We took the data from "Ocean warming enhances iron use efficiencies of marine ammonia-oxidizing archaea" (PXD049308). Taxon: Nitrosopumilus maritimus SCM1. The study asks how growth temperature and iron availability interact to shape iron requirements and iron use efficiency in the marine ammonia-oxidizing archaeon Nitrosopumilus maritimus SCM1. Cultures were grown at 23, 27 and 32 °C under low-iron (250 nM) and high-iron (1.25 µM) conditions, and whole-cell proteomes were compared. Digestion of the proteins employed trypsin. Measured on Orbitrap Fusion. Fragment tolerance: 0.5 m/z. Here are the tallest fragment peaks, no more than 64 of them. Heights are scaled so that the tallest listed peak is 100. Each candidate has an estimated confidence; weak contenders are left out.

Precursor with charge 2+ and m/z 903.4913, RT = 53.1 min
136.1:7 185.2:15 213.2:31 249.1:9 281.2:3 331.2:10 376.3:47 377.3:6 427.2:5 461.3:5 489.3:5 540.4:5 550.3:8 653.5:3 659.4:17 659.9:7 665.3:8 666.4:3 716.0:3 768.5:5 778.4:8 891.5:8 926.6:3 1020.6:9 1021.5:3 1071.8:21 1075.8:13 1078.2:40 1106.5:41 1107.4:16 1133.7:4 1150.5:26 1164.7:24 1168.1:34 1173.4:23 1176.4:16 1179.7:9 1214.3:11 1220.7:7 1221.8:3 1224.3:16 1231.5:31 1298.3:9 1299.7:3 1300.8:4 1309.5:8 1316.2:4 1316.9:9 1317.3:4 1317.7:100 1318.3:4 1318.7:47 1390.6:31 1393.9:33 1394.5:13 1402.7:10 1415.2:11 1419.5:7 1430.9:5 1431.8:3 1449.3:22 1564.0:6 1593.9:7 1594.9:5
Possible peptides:
1) LVYLPSLEILDSAMNK | near certain
Mods: none
Molecular formula: C82H136N18O25S
Monoisotopic mass: 1804.9645 Da
Error: +2.0 ppm
Cleavages seen: 10 of 15
Source protein: Aminotransferase (Nmar_0177, A9A1V2)
Position in protein: 369-384
Species: Nitrosopumilus maritimus
Neutral mass: 1804.968 Da
Assigned peaks:
136.1 7 imm Y
185.2 15 a2
213.2 31 b2
249.1 9 ?
281.2 3 ?
331.2 10 ?
376.3 47 b3
377.3 6 b3 13C
427.2 5 ?
461.3 5 a4
489.3 5 b4
540.4 5 ?
550.3 8 y5
653.5 3 ?
659.4 17 y12²⁺
659.9 7 ?
665.3 8 y6
666.4 3 y6 13C
716.0 3 y13²⁺
768.5 5 b7-H2O
778.4 8 y7
891.5 8 y8
926.6 3 ?
1020.6 9 y9
1021.5 3 y9 13C
1071.8 21 ?
1075.8 13 ?
1078.2 40 ?
1106.5 41 ?
1107.4 16 ?
1133.7 4 y10
1150.5 26 ?
1164.7 24 ?
1168.1 34 ?
1173.4 23 ?
1176.4 16 ?
1179.7 9 ?
1214.3 11 ?
1220.7 7 y11
1221.8 3 y11 13C
1224.3 16 ?
1231.5 31 ?
1298.3 9 ?
1299.7 3 y12-H2O
1300.8 4 y12-NH3
1309.5 8 ?
1316.2 4 ?
1316.9 9 ?
1317.3 4 ?
1317.7 100 y12
1318.3 4 ?
1318.7 47 ?
1390.6 31 ?
1393.9 33 ?
1394.5 13 ?
1402.7 10 ?
1415.2 11 ?
1419.5 7 ?
1430.9 5 y13
1431.8 3 y13 13C
1449.3 22 ?
1564.0 6 ?
1593.9 7 y14
1594.9 5 y14 13C